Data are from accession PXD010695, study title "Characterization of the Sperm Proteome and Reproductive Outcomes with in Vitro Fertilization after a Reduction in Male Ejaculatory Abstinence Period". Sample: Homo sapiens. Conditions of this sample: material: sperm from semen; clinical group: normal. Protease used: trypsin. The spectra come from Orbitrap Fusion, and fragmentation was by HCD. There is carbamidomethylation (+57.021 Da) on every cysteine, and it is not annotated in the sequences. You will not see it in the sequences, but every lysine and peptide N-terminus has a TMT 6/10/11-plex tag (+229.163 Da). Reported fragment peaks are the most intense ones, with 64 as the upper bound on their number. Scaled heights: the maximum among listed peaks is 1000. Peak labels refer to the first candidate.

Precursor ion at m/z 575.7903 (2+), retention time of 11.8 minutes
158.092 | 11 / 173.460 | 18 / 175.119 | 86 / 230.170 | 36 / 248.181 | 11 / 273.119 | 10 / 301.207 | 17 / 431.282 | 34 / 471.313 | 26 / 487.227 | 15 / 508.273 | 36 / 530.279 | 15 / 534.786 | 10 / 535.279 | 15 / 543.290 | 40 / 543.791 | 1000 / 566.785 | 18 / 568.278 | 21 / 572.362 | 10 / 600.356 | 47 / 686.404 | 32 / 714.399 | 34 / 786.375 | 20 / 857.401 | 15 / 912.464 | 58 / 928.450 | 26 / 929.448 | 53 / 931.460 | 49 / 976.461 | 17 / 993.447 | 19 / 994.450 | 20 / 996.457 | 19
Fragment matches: 543.791: precursor-64^2, 175.119: y1, 912.464: b7-64, 600.356: b4, 230.170: cleaved tag, 714.399: b5, 686.404: a5, 471.313: b3, 786.375: y7-64, 566.785: precursor-18^2, 976.461: b7, 301.207: b1, 487.227: y4-64, 158.092: y1-17, 273.119: y2-17, 572.362: a4
Rank 1: AGLENM[+15.9949]DR
Conf.: strong
Precursor mass error: +0.8 ppm | Intensity explained: 78% | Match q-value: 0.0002 | Protein match: Fatty-acid amide hydrolase 1 (FAAH, O00519) | Position in protein: 50-57 | Taxon: Homo sapiens | Observed mass: 1149.566 Da | Residues whose order the peaks leave open: G2-L3, M6-D7